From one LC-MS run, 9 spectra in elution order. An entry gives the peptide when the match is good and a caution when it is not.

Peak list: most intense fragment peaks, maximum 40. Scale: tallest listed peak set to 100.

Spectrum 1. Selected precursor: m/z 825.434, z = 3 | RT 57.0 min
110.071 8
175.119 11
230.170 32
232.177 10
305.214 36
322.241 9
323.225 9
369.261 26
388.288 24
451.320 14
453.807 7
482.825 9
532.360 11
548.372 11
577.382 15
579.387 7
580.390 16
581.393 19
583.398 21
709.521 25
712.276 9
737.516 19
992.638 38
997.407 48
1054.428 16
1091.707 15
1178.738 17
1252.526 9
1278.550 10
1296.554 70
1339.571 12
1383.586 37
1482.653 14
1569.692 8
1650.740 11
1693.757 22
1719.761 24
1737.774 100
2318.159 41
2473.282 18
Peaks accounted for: y7 at 712.276; y10 +PTS at 997.407; y13 +PTT at 1296.554; y14 +S at 1383.586; y15 +V at 1482.653; y16 +S at 1569.692; y18 +PA at 1737.774; b1 +[TMTpro]-K[TMTpro] at 737.516; b1^2 at 369.261; b4 +PAS at 992.638; b5 +V at 1091.707; b6 +S at 1178.738; y13-18 at 1278.550; y18-18 at 1719.761; a1 at 709.521; cleaved tag at 305.214
Peptide call: [TMTpro]-K[TMTpro]PASVSPTTPTSPTEGEAS and a sodium ion in place of a proton (+21.982 Da), position not fixed by the fragments
Assignment confidence: low, 40%
Observed mass: 2473.280 Da

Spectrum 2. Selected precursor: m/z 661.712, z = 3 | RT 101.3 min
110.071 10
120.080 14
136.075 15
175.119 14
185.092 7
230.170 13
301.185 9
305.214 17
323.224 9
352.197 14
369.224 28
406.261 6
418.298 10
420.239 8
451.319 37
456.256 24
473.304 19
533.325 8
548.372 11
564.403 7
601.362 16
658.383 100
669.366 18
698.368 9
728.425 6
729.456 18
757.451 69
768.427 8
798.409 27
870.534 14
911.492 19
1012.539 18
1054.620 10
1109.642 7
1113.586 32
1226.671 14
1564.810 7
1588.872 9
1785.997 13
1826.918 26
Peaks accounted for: y1 +R at 175.119; y3 +PP at 369.224; y4 +S at 456.256; y6 +NV at 669.366; y7 +E at 798.409; y8 +L at 911.492; y9 +T at 1012.539; y10 +T at 1113.586; y11 +I at 1226.671; b2 +[TMTpro]-PA at 473.304; b3 +Q at 601.362; b4 +G at 658.383; b5 +V at 757.451; b6 +I at 870.534; y3-17 at 352.197; b8-18 at 1054.620; a5 at 729.456; int SP at 185.092; cleaved tag at 305.214
Peptide call: [TMTpro]-PAQGVITTLENVSPPR
Assignment confidence: high, 99%
Observed mass: 1982.114 Da

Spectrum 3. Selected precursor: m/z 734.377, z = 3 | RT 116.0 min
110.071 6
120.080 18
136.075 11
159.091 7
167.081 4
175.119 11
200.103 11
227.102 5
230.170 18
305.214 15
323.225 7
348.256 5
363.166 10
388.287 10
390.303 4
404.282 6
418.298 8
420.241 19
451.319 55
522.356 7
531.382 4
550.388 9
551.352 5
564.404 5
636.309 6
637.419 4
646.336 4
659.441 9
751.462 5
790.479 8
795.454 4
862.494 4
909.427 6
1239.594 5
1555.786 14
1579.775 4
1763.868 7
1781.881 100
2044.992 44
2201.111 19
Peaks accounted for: no ion series assigned
Peptide call: unknown
Observed mass: 2200.109 Da

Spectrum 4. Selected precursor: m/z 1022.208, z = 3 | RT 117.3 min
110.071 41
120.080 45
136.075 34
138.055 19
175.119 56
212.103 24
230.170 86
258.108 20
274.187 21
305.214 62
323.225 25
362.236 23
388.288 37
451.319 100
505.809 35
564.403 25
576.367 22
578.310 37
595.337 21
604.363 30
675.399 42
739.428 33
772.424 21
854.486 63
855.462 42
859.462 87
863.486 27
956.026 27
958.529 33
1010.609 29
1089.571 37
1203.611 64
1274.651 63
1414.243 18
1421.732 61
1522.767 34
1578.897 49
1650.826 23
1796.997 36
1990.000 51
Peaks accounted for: y1 +R at 175.119; b1 +[TMTpro]-G at 362.236; b3 +SE at 578.310; b4 +K[TMTpro] at 1010.609; b4^2 at 505.809; b7^2 +PLE at 675.399; b8^2 +Q at 739.428; b9 +T at 1578.897; b10^2 +F at 863.486; b11 +A at 1796.997; b12^2 +N at 956.026; y11-64 at 1089.571; y12-64 at 1203.611; y13-64 at 1274.651; y15-64 at 1522.767; y16-64 at 1650.826; y19-64 at 1990.000; b10-18^2 at 854.486; imm. F at 120.080; cleaved tag at 305.214
Peptide call: [TMTpro]-GSEK[TMTpro]PLEQTFANM[Oxidation]VSSLGSGMIR with an M+1 precursor
Assignment confidence: medium, 70%
Lower-ranked matches: [TMTpro]-GSEK[TMTpro]PLEQTFANMVSSLGSGM[Oxidation]IR with an M+1 precursor (very low, 15%)
The fragments leave the site open.
Observed mass: 3063.602 Da (M+1 peak)

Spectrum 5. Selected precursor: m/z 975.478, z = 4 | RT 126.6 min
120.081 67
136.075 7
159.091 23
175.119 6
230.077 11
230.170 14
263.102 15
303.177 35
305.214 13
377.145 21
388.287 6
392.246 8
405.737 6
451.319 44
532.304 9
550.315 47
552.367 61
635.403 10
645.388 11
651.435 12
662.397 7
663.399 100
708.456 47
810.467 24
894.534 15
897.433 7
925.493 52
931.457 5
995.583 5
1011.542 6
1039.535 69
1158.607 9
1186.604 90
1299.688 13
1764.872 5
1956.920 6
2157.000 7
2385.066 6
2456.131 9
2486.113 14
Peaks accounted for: y1 +K[TMTpro] at 451.319; y2 +T at 552.367; y3 +V at 651.435; y4 +G at 708.456; y5 +W at 894.534; y6 +T at 995.583; y13^2 at 897.433; y14 +Y at 1956.920; y16 +EA at 2157.000; b1 +[TMTpro]-S at 392.246; b3 +GT at 550.315; b4 +I at 663.399; b5 +F at 810.467; b6 +D at 925.493; b7 +N at 1039.535; b8 +F at 1186.604; b9 +L at 1299.688; b3-18 at 532.304; b4-18 at 645.388; a4 at 635.403; a7 at 1011.542; a8 at 1158.607; int DN at 230.077; int FD at 263.102; int FDN at 377.145; imm. F at 120.081; imm. Y at 136.075; imm. W at 159.091; cleaved tag at 305.214
Peptide call: [TMTpro]-SGTIFDNFLITNDEAYAEEFGNETWGVTK[TMTpro] + a sodium ion in place of a proton (+21.982 Da) (site open)
Assignment confidence: fairly high, 90%
Observed mass: 3897.883 Da

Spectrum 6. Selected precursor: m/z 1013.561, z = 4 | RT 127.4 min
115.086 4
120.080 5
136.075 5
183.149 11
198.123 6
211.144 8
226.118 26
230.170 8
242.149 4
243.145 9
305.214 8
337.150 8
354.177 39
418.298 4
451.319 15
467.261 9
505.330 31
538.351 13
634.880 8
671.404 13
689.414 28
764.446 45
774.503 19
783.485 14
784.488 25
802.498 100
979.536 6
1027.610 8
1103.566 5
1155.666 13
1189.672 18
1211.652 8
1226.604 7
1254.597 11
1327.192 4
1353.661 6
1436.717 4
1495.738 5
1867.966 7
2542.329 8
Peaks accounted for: y1 +K[TMTpro] at 451.319; y2 +S at 538.351; y4 +PE at 764.446; y6 +SQ at 979.536; y8 +PL at 1189.672; y15 at 1867.966; y21 at 2542.329; b2 +[TMTpro]-SL at 505.330; b4 +PS at 689.414; b5 +L at 802.498; b7 +PQ at 1027.610; b8 +Q at 1155.666; y22-17^2 at 1327.192; b4-18 at 671.404; b5-18 at 784.488; a5 at 774.503; int LP-28 at 183.149; int PQ-28 at 198.123; int LP at 211.144; int PQ at 226.118; int QL at 242.149; int PQQ at 354.177; int LPQQ at 467.261; imm. Y at 136.075; cleaved tag at 305.214
Peptide call: [TMTpro]-SLPSLPQQLIQPLTTYVSGGVQEVPLSQPESK[TMTpro] with a sodium ion in place of a proton (+21.982 Da) (unlocalised)
Assignment confidence: low, 40%
Observed mass: 4050.215 Da

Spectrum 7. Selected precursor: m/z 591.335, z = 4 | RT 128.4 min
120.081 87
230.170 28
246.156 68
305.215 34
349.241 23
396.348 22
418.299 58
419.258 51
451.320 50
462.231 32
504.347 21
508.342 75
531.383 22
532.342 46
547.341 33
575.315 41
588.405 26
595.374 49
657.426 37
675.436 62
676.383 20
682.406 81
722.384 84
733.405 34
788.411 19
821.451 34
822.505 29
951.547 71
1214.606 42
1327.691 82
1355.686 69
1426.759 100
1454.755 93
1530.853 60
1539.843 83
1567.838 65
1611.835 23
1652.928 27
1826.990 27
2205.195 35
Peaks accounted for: no ion series assigned
Peptide call: no reliable match
Observed mass: 2361.311 Da

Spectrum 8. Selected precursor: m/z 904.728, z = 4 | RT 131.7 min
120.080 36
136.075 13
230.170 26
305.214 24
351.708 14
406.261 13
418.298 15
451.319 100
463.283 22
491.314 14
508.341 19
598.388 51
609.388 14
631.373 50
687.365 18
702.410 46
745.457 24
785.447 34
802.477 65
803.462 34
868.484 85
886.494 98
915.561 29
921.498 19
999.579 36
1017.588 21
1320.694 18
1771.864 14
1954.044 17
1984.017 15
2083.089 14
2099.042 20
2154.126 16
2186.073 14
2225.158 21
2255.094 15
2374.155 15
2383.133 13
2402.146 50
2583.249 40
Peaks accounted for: no ion series assigned
Peptide call: no peptide assigned
Observed mass: 3614.883 Da

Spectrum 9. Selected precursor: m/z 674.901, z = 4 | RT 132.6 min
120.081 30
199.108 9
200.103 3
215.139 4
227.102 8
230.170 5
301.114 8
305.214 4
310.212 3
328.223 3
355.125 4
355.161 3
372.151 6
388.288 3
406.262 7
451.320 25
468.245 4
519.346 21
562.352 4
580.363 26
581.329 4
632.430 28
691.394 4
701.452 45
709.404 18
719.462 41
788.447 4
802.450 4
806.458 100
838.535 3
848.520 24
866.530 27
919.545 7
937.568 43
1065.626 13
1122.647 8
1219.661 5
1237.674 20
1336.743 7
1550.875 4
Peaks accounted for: y1 +K[TMTpro] at 451.320; y2 +E at 580.363; y3 +E at 709.404; y4 +P at 806.458; y5 +I at 919.545; b1 +[TMTpro]-T at 406.262; b2 +L at 519.346; b3 +L at 632.430; b4 +S at 719.462; b5 +F at 866.530; b6 +A at 937.568; b7 +Q at 1065.626; b8 +G at 1122.647; b9 +D at 1237.674; b10 +V at 1336.743; b12 +LT at 1550.875; y2-18 at 562.352; y3-18 at 691.394; y4-18 at 788.447; b4-18 at 701.452; b5-18 at 848.520; b9-18 at 1219.661; a5 at 838.535; int PE-28 at 199.108; int AQ at 200.103; int LT at 215.139; int PE at 227.102; int QGD at 301.114; int LTL-18 at 310.212; int LTL at 328.223; int AQGD at 372.151; imm. F at 120.081; cleaved tag at 305.214
Peptide call: [TMTpro]-TLLSFAQGDVLTLLIPEEK[TMTpro] with an M+1 precursor
Assignment confidence: high, 99%
Observed mass: 2695.575 Da (M+1 peak)

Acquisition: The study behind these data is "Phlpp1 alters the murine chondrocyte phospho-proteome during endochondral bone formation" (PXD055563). In terms of species, the sample is from Mus musculus. The sample: material: chondrocytes; extract: total protein (unenriched); fraction: 06. Protein digestion was performed with trypsin. Measured on Orbitrap Fusion Lumos.